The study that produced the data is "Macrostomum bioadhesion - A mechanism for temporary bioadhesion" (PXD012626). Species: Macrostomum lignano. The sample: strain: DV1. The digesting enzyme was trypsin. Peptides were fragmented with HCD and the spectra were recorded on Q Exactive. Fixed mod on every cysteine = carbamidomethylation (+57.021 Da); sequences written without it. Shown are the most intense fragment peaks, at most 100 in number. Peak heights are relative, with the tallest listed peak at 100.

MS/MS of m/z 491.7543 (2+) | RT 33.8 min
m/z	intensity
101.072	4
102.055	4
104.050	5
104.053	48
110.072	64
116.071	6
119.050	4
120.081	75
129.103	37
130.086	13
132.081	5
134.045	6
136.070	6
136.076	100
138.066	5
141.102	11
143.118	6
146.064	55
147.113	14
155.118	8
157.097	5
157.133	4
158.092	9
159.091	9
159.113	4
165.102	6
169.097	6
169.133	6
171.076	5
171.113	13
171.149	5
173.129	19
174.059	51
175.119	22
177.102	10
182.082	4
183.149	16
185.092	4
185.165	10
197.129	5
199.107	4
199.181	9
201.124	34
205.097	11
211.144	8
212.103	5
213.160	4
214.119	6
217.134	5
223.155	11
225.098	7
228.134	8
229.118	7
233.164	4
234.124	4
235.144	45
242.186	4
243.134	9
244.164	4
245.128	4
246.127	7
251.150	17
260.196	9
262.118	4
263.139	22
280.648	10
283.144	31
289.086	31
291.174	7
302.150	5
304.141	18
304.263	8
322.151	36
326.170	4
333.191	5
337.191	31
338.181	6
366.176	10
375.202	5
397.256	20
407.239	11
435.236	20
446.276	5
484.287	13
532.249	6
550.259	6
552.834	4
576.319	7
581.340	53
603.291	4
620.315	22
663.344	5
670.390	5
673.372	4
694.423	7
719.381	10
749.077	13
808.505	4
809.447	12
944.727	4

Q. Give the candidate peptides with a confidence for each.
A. (+42.01)-MDLPSHIK (99%)

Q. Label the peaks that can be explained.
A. 104.053 Imm-M, 110.072 Imm-H, 129.103 y1-H2O, 130.086 y1-NH3, 146.064 a1, 147.113 y1, 174.059 b1, 242.186 y2-H2O, 260.196 y2, 289.086 b2, 291.174 y5++, 304.141 internal PSH-H2O, 322.151 internal PSH, 326.170 internal DLP, 338.181 internal SHI, 397.256 y3, 435.236 internal LPSH, 484.287 y4, 581.340 y5, 694.423 y6, 809.447 y7

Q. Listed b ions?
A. b1 and b2.

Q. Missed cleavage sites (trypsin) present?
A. Zero missed sites.

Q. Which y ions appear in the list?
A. y1, y2, y3, y4, y5, y6 and y7.

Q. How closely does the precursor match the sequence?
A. Expected m/z 491.7550; deviation -1.3 ppm.